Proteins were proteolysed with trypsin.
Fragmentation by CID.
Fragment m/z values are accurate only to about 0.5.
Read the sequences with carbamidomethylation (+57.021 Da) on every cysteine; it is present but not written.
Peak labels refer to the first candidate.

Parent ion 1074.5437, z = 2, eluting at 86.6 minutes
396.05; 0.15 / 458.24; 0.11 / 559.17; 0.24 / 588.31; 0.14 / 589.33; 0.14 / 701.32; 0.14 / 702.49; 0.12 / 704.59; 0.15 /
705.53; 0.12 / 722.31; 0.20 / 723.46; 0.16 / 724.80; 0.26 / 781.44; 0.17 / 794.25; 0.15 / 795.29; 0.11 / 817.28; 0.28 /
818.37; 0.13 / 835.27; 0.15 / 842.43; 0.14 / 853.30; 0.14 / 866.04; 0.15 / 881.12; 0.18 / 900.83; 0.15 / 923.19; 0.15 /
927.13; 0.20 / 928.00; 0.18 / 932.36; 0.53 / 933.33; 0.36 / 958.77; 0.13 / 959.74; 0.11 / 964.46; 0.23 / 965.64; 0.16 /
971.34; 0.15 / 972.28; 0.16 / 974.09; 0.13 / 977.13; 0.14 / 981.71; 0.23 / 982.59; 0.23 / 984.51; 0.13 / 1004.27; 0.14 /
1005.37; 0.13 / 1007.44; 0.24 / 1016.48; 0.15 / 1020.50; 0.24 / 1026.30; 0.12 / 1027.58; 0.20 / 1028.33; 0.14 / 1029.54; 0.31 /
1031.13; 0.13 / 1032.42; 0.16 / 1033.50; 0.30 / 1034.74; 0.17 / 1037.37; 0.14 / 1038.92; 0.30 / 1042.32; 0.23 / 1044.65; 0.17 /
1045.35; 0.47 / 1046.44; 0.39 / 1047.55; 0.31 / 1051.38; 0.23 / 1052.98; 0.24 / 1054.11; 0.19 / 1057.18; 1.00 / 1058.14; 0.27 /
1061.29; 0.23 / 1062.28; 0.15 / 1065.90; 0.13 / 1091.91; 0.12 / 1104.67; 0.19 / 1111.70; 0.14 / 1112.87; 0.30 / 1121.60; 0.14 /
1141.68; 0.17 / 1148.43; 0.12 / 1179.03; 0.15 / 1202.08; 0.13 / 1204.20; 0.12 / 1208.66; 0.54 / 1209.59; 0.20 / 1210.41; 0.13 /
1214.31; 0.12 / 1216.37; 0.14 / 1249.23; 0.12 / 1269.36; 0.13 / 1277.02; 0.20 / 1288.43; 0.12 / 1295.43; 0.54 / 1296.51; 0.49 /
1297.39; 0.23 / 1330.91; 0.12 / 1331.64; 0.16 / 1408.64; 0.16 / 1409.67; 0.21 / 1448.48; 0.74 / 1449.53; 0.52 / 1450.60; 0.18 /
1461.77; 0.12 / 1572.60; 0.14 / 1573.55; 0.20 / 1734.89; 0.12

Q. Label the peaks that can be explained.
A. 458.24 = y4, 589.33 = y5 +M, 817.28 = y7 +NN, 932.36 = y8 +D, 1045.35 = y9 +L, 1208.66 = y10 +Y, 1295.43 = y11 +S, 1408.64 = y12 +L, 1734.89 = y14 +YY, 1031.13 = y18++, 853.30 = b8, 1216.37 = b11 +SYL, 1331.64 = b12 +D, 396.05 = b5-H2O, 559.17 = b6-H2O, 722.31 = b7-H2O, 835.27 = b8-H2O, 818.37 = y7 M+1, 933.33 = y8 M+1, 1046.44 = y9 M+1, 1209.59 = y10 M+1, 1296.51 = y11 M+1

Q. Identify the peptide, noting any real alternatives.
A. SVGGLYYLSYLDNNMLLGR
Confidence: high

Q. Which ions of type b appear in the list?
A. b8, b11 and b12.

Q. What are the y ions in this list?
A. y4, y5, y7, y8, y9, y10, y11, y12, y14 and y18.

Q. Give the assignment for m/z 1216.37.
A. The ion b11 accounts for m/z 1216.37: the first 11 residues (SVGGLYYLSYL), charge 1+.

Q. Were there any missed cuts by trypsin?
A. None present.